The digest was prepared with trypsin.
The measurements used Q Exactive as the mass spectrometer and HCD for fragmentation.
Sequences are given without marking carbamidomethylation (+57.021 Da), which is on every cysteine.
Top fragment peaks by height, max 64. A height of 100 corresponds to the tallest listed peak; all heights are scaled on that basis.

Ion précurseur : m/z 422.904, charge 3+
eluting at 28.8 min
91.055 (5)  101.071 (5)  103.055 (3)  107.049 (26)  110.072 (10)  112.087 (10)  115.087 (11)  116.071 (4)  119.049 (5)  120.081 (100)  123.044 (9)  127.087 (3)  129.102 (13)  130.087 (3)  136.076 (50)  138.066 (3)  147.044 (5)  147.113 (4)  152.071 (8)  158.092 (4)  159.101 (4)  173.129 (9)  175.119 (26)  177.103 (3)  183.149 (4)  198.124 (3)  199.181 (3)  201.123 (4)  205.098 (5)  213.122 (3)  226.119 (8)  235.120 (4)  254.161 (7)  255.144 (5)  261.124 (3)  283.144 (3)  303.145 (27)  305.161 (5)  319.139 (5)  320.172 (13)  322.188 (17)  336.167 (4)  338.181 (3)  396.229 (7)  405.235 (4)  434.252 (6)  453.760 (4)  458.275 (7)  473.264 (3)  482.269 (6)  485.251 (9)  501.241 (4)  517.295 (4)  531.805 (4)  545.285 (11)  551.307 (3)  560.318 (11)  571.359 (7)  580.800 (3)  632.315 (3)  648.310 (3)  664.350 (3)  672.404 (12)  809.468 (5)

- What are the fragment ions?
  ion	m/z
y1	175.119
y4	458.275
y5	571.359
y6	672.404
y7	809.468
y7^2	405.235
y8^2	453.760
y9^2	482.269
y10^2	531.805
y11^2	560.318
b2	205.098
y1-NH3	158.092
y2-H2O	254.161
y2-NH3	255.144
y7-H2O^2	396.229
y9-H2O^2	473.264
y11-H2O^2	551.307
a2	177.103
int. PHT	336.167
H immonium	110.072
R-NH3 immonium	112.087
F immonium	120.081

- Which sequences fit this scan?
  FGVGPHTISVPR
Reliability: 99%

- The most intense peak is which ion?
  At m/z 120.081: F immonium, corresponding to the immonium ion of phenylalanine.

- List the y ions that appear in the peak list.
  y1, y4, y5, y6, y7, y8, y9, y10 and y11.

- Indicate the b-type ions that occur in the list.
  b2.